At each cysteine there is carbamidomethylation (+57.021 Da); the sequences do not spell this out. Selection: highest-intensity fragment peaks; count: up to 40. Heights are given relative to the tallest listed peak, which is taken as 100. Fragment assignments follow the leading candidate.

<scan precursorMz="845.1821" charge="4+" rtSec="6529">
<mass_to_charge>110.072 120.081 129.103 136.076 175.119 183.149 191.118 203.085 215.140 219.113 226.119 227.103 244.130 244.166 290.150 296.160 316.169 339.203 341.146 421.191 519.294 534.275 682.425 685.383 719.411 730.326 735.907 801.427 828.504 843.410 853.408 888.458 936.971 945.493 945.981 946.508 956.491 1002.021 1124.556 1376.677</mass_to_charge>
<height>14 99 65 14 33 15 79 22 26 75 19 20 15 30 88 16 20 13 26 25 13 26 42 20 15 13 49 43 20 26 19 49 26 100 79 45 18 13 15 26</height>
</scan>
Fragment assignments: no assignments
ID: not identified
Measured neutral mass: 3376.699 Da

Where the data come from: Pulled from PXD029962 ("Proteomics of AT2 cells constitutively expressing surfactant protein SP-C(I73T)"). The sample derives from Mus musculus. The sample: strain: C57BL/6J; material: isolated lung alveolar type 2 cells; genotype: wild type (WT/CreERT). The peptides come from proteins digested with trypsin. For these measurements the instrument was Q Exactive HF and fragmentation was done by HCD.